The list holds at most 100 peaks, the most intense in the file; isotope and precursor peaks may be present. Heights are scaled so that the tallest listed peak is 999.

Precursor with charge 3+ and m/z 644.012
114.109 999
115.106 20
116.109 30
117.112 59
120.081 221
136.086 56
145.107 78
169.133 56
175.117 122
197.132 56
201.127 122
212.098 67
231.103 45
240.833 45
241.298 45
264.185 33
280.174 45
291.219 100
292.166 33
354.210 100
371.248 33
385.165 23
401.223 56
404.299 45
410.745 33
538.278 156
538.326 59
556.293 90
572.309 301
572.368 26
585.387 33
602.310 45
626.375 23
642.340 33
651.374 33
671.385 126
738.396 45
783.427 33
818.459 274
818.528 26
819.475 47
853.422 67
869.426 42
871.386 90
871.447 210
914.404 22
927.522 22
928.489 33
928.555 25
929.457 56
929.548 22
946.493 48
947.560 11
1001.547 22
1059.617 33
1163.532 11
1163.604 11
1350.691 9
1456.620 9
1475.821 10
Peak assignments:
175.117	y1 +R
371.248	y3 +PV
572.309	y5 +SN
671.385	y6 +V
818.459	y7 +F
946.493	y8 +Q
1059.617	y9 +L
1475.821	y13
738.396	y13^2+
556.293	b3 +[+144.1021]-FYT
871.447	b6 +LSD
354.210	y3-17
401.223	y7-17^2+
928.489	y8-18
929.457	y8-17
538.278	b3-18
651.374	b4-18
853.422	b6-18
264.185	a1
169.133	PV-28 internal
197.132	PV internal
201.127	LS internal
120.081	imm. F
145.107	cleaved tag
114.109	tag reporter
115.106	tag reporter
116.109	tag reporter
117.112	tag reporter
819.475	y7 isotope
Rank 1: [+144.1021]-FYTLSDLQFVSNPVR - 99%
Mods: an iTRAQ 4-plex tag on the N-terminus | Molecular formula: C87[13C]3H136N21[15N]O25 | Monoisotopic mass: 1929.0118 Da | Intensity explained: 76% | Protein: FAS1 domain-containing protein (COLO4_04972, A0A1R3KSE9) | Protein's organism: Corchorus olitorius | Precursor neutral mass: 1929.014 Da | Residues whose order the peaks leave open: F1-Y2, L4-D6, S11-N12, P13-V14

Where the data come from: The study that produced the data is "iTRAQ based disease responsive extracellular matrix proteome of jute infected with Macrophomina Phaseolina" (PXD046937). The sample analysed here came from Corchorus olitorius. ECM proteins extracted with CaCl2 buffer from seedlings, acetone washed, trypsin digested, iTRAQ 4-plex labelled, pooled, SCX fractionated into 8 fractions, nanoLC-MS/MS on TripleTOF 6600 in IDA mode. The sample: run type: fraction series; material: seedling extracellular matrix; extract: CaCl2-extracted cell wall proteins; itraq mix: uninfected control (114), Macrophomina phaseolina infected 24 h (115), 48 h (116), 96 h (117); fraction: SCX fraction 6. Digestion: trypsin. The spectra were recorded on TripleTOF 6600.